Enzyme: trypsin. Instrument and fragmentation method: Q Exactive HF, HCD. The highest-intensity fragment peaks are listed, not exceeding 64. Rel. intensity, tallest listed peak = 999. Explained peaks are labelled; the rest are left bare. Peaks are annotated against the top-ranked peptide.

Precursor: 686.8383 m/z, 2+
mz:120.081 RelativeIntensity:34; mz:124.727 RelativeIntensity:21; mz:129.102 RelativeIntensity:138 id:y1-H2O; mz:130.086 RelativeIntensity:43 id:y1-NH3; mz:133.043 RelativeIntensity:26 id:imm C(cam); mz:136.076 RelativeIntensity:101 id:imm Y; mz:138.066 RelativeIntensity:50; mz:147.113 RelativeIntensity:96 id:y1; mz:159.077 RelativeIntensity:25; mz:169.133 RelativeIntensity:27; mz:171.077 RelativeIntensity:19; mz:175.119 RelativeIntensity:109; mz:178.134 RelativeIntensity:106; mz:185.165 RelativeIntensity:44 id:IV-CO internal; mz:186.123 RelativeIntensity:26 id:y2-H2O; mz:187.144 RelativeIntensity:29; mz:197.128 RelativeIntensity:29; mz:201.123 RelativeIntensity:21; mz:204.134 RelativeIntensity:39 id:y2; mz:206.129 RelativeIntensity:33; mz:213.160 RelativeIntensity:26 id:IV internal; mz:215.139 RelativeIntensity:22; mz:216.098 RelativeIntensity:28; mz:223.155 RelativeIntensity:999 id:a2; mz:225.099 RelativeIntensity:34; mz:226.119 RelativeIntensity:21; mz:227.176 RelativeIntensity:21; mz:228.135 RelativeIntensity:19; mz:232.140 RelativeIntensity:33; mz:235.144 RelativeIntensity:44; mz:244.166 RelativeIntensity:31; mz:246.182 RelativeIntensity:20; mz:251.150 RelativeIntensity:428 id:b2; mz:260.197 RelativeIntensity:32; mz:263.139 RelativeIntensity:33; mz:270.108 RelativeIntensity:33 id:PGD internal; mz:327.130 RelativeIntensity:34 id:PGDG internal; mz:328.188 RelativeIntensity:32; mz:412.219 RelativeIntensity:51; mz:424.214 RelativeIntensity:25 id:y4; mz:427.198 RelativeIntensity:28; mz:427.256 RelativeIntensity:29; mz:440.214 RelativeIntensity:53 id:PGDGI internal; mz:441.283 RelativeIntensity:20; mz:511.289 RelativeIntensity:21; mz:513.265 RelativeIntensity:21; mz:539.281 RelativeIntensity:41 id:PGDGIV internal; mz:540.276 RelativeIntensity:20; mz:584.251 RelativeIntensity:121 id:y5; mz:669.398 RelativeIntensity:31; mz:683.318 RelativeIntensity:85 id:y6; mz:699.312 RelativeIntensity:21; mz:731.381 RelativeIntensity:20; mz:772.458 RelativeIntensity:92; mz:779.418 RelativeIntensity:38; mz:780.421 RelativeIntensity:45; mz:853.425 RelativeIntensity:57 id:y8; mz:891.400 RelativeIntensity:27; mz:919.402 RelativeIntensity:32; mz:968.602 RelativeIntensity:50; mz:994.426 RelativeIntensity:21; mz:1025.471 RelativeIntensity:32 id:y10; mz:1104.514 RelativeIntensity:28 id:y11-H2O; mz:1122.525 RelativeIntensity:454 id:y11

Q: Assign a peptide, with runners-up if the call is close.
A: HIPGDGIVC(cam)GYGK, confident, 99%

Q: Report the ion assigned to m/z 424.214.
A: m/z 424.214 is identified as y4, representing the last 4 residues (GYGK), charge 1+.

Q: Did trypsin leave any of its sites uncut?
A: Missed sites: 0.

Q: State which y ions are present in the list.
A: y1, y2, y4, y5, y6, y8, y10 and y11.